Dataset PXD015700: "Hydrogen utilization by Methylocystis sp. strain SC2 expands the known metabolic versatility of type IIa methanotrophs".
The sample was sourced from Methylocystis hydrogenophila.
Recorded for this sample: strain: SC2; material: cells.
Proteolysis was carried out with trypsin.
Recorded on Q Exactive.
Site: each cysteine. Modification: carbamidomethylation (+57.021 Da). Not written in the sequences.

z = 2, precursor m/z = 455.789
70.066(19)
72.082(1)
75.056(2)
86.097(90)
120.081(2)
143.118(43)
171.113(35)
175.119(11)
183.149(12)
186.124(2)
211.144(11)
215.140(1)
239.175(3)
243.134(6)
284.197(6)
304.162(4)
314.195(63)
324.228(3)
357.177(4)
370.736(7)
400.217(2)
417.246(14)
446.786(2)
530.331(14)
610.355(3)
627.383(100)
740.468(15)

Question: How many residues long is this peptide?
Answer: Peptide length = 8 residues.

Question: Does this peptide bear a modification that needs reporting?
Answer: No, none.

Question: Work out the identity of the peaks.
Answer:
| m/z | ion |
|---|---|
| 175.119 | y1 |
| 304.162 | y2 |
| 417.246 | y3 |
| 530.331 | y4 |
| 627.383 | y5 |
| 314.195 | y5^2 |
| 740.468 | y6 |
| 370.736 | y6^2 |
| 171.113 | b2 |
| 284.197 | b3 |
| 400.217 | y3-NH3 |
| 610.355 | y5-NH3 |
| 143.118 | a2 |
| 446.786 | parent-H2O^2 |
| 183.149 | internal LP-CO |
| 211.144 | internal LP |
| 215.140 | internal IE-CO |
| 243.134 | internal IE |
| 324.228 | internal ILP |
| 70.066 | P immonium |
| 86.097 | L/I immonium |

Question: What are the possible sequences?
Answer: GILPLIER
Chance of being right: 99%

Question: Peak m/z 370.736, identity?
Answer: The signal at m/z 370.736 corresponds to y6^2, namely the last 6 residues (LPLIER), charge 2+.

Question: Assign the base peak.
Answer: The peak at m/z 627.383 is assigned to y5, which represents the last 5 residues (PLIER), charge 1+.

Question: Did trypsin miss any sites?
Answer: Missed cleavages: none.

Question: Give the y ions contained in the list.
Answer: y1, y2, y3, y4, y5 and y6.